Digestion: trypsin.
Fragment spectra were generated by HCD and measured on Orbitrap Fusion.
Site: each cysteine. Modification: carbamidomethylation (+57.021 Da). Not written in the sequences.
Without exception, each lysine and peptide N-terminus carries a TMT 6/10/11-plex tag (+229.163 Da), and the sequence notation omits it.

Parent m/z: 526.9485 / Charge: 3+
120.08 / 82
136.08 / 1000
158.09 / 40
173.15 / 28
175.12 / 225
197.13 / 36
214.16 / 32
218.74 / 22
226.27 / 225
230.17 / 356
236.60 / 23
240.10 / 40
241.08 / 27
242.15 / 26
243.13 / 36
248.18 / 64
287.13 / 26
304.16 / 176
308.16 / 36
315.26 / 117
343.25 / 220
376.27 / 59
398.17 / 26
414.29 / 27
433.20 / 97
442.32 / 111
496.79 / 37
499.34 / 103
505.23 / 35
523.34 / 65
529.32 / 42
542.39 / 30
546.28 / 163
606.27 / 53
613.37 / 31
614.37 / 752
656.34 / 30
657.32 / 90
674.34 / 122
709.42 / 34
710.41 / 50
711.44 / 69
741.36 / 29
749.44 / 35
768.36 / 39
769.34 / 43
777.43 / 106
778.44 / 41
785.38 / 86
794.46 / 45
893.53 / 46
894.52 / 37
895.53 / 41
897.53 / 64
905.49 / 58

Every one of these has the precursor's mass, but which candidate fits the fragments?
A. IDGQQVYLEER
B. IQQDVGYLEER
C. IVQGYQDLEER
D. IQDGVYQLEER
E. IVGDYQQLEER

E, sequence IVGDYQQLEER.

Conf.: near certain, 99%
Assigned peaks: y1 +R at 175.12, y2 +E at 304.16, y3 +E at 433.20, y4 +L at 546.28, y5 +Q at 674.34, b1 +I at 343.25, b2 +V at 442.32, b3 +G at 499.34, b4 +D at 614.37, b5 +Y at 777.43, b6 +Q at 905.49, y1-NH3 at 158.09, y2-NH3 at 287.13, y5-H2O at 656.34, y5-NH3 at 657.32, y6-NH3 at 785.38, a1 at 315.26, a5 at 749.44, int. QL-CO at 214.16, int. QL at 242.15, int. LE at 243.13, Imm-Y at 136.08, cleaved tag at 230.17